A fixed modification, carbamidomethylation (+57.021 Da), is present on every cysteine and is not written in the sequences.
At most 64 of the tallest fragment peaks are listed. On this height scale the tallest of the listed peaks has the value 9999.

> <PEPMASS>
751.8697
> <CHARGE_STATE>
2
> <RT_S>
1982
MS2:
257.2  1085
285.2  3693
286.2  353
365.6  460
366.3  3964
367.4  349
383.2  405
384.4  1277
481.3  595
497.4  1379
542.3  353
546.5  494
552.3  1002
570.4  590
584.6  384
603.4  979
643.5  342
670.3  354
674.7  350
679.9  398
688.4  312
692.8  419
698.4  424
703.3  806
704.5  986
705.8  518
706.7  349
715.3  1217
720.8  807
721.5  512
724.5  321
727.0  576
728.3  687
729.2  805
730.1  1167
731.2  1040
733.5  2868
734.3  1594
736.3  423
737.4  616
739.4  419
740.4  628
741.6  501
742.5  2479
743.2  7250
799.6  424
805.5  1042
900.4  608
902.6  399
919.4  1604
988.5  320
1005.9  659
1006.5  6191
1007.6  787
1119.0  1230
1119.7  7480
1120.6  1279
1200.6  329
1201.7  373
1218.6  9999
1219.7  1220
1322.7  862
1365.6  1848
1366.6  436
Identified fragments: 383.2 = y3 +SDR[Label:13C(6)] | 603.4 = y5 +GY | 704.5 = y6 +T | 805.5 = y7 +T | 919.4 = y8 +N | 1006.5 = y9 +S | 1119.7 = y10 +I | 1218.6 = y11 +V | 1365.6 = y12 +F | 285.2 = b2 +HF | 384.4 = b3 +V | 497.4 = b4 +I | 698.4 = b6 +SN | 799.6 = b7 +T | 900.4 = b8 +T | 1322.7 = b12 | 988.5 = y9-H2O | 1200.6 = y11-H2O | 1201.7 = y11-NH3 | 366.3 = b3-H2O | 257.2 = a2 | 743.2 = prec-H2O(2+) | 367.4 = b3-H2O+i | 1007.6 = y9+i | 1219.7 = y11+i | 1366.6 = y12+i
Peptide matches:
- HFVISNTTGYSDR[Label:13C(6)] (confidence 99%)
Modifications: a heavy SILAC label on R13; Elemental formula: C59[13C]6H97N19O22; Bond coverage: 10 of 12; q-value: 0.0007; Neutral mass: 1501.725 Da

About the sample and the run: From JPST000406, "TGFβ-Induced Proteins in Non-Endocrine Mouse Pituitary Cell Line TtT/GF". The sample was obtained from Mus musculus. The sample: strain: TtT/GF; material: cultured cells; silac mix: vehicle (light) and SB431542 TGFβ receptor I inhibitor (heavy); fraction: fraction 11. Proteins were cut into peptides with trypsin. The data come from LTQ Orbitrap. MS2 resolution: low (0.5 m/z tolerance).